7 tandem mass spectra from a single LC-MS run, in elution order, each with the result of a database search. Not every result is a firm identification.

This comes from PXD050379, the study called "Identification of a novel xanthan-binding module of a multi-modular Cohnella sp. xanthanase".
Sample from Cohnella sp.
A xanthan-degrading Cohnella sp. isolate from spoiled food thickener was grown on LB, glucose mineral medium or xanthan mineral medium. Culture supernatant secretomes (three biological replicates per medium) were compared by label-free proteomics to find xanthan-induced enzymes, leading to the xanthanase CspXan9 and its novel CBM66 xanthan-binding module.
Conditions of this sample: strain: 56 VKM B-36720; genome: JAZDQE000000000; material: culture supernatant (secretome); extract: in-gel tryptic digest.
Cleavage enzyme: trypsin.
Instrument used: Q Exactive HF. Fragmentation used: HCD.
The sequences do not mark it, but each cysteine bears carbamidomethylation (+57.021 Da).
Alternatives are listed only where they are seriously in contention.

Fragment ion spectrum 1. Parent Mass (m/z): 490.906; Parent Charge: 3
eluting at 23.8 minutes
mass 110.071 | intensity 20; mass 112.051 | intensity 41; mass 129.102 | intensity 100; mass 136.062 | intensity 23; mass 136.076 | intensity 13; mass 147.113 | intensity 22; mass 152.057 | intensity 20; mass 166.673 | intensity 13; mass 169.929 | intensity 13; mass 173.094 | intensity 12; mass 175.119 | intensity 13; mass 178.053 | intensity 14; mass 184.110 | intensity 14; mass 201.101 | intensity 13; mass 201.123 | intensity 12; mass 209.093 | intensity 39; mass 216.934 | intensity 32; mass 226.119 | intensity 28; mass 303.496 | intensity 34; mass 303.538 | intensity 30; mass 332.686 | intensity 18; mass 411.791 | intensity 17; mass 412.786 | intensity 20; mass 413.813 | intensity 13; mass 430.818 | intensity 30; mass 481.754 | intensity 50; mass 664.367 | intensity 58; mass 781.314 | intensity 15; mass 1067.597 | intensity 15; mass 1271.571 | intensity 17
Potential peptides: unknown

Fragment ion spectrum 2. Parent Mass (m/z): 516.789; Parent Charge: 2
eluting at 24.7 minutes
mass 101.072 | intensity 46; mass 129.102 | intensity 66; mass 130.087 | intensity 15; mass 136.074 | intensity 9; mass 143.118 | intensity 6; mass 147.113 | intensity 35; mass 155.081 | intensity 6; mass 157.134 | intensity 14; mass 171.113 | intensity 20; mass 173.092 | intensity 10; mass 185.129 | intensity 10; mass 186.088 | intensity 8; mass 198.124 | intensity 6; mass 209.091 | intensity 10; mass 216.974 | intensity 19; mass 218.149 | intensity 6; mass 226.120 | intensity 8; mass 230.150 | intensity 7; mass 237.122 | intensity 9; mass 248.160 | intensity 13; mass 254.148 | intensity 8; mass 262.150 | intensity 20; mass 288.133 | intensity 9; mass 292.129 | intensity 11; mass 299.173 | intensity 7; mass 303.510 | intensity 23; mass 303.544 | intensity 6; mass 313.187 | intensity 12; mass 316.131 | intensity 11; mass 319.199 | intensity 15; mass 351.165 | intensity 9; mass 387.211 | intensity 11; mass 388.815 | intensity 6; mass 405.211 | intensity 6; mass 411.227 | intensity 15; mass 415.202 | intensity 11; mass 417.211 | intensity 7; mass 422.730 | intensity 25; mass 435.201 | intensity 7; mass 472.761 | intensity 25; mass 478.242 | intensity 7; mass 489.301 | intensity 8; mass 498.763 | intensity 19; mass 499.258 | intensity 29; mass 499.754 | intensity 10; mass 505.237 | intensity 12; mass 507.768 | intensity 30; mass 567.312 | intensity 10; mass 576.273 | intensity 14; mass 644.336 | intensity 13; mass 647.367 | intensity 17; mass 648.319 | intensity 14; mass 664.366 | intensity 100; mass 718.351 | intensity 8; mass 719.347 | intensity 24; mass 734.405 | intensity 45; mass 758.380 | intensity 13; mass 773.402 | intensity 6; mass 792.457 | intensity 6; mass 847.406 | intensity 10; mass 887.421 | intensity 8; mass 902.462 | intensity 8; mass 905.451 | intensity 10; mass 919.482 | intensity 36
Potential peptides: no confident match

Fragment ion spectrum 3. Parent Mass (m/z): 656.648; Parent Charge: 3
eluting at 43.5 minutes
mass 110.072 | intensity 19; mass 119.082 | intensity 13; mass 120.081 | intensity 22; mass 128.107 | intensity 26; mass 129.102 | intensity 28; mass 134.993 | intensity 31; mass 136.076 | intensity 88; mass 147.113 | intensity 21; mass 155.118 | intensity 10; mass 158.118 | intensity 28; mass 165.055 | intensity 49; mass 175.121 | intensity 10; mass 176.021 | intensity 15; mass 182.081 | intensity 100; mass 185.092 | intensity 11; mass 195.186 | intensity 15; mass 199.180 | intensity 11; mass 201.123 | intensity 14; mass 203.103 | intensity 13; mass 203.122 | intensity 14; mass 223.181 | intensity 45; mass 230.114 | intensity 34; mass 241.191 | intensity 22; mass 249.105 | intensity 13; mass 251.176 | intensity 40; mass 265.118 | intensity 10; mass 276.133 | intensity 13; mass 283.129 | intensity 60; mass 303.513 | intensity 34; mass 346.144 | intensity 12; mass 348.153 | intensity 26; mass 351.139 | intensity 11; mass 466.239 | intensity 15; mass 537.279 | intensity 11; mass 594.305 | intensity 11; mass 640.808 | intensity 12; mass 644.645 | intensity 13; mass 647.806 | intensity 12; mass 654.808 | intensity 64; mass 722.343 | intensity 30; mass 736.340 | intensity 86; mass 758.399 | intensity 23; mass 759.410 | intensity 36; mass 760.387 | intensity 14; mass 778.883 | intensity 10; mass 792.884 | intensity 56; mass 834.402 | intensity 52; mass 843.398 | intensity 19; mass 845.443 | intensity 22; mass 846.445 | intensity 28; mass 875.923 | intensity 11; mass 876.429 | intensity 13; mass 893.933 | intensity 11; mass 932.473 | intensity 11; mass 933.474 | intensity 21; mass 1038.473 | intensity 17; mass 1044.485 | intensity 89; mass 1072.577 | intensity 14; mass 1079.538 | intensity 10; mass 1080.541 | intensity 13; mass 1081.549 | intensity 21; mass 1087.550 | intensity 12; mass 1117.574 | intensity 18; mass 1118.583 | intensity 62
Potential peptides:
1. TQVHQWERDQYLTTY (prob. 98%)
Bond coverage: 8 of 14 | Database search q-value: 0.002 | Stretches of unproven order: T1-Q2, V3-H4, W6-Q10
Peaks accounted for:
182.081: y1+
136.076: Imm-Y
736.340: b11++
654.808: b10++
283.129: y2+
792.884: b12++
834.402: b13-H2O++
230.114: b2+
843.398: b13++
110.072: Imm-H
466.239: b4+
594.305: b5+
893.933: b14++
265.118: y2-H2O+

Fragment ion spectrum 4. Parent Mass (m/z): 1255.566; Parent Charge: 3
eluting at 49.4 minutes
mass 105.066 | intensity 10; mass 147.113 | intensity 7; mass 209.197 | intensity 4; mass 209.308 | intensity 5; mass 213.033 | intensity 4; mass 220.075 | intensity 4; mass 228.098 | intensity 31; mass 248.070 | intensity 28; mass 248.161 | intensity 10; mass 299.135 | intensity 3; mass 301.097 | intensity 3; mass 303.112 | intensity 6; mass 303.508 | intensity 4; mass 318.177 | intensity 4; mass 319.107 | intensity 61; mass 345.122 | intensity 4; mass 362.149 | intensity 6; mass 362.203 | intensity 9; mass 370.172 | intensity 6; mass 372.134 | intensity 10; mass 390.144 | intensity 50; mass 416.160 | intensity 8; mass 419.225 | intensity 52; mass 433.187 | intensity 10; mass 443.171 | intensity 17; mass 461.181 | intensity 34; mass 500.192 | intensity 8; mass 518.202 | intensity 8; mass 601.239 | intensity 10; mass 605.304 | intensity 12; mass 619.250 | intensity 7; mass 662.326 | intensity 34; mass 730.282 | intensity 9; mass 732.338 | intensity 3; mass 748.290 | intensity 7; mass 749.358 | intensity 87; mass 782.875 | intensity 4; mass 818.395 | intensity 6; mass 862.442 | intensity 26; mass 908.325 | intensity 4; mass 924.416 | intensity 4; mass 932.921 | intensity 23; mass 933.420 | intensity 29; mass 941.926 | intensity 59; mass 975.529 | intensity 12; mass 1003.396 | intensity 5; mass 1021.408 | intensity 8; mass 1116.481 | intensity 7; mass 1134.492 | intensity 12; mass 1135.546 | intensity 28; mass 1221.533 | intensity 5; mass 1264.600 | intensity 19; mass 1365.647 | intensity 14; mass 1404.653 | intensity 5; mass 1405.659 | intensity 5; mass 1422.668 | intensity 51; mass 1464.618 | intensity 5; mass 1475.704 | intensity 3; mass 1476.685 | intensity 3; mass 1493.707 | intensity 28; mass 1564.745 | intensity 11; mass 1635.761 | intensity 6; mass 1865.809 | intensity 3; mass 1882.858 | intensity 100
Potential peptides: no reliable match

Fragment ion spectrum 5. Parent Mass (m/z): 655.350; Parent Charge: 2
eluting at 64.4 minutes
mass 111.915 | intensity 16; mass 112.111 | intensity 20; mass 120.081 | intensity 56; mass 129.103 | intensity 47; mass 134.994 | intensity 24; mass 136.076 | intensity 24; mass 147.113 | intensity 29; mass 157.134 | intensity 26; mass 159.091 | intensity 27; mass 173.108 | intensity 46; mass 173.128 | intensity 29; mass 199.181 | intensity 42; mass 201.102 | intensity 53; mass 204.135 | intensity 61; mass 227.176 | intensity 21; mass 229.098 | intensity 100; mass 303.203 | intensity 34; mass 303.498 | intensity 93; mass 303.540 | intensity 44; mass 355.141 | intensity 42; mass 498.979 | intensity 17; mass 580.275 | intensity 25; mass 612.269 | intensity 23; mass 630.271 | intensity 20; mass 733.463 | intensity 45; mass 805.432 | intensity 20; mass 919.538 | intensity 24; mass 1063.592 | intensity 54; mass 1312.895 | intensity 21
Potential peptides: no confident match

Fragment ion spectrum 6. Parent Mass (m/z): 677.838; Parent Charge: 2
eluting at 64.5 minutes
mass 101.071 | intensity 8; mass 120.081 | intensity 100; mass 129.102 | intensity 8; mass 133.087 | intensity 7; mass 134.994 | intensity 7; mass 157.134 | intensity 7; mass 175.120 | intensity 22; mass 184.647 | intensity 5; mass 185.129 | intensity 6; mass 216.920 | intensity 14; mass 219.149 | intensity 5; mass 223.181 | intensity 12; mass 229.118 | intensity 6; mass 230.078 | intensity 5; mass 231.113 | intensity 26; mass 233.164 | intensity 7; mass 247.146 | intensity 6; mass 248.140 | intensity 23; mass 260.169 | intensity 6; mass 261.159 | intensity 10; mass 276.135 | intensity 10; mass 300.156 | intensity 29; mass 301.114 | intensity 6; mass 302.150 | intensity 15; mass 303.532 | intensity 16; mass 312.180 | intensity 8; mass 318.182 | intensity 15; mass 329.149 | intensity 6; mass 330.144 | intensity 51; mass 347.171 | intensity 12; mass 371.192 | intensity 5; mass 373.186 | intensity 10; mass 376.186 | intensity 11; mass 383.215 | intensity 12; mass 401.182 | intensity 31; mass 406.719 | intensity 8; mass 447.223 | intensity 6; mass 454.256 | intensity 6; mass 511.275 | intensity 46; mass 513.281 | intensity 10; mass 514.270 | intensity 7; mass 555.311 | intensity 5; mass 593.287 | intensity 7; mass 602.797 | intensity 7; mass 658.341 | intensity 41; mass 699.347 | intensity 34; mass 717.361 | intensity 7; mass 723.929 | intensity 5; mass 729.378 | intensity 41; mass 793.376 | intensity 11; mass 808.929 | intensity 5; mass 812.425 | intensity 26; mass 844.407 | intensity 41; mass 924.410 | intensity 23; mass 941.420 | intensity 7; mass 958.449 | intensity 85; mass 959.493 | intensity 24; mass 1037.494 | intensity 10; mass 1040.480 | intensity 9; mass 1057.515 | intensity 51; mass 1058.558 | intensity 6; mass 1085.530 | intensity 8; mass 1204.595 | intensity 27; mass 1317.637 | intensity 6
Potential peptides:
1. GLFLMEAMWTR (prob. 75%)
2. anything else (prob. 25%)
Peaks accounted for:
120.081: Imm-F
924.410: y7+
175.120: y1+
318.182: b3+
793.376: y6+
1037.494: y8+
593.287: y4+
Probable second peptide in the scan: QFAALADLFVNDAFGAAHR (3+), giving b2+ 276.135, y2+ 312.180, b3+ 347.171, y3+ 383.215, y4+ 454.256, y5+ 511.275, y6+ 658.341, b7+ 717.361, y7+ 729.378, y8+ 844.407, y9+ 958.449, y10+ 1057.515, y11+ 1204.595

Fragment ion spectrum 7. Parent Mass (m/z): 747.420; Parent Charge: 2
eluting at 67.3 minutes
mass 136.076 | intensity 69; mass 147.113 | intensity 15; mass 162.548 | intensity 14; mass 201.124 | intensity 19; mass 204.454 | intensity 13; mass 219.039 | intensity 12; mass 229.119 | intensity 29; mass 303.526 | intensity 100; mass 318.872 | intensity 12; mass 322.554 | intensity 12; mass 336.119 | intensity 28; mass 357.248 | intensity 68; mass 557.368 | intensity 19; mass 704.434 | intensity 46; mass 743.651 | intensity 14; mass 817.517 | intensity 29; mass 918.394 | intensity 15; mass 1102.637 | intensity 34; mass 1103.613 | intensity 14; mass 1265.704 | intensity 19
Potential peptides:
1. LDYGDLLFSLPLK (prob. 98%)
Bond coverage: 7 of 12 | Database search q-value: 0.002 | Stretches of unproven order: L1-D2, G4-L6, S9-L10, P11-L12
Peaks accounted for:
136.076: Imm-Y
357.248: y3+
704.434: y6+
1102.637: y10+
817.517: y7+
229.119: b2+
336.119: DYG internal
1265.704: y11+
201.124: a2+
557.368: y5+
147.113: y1+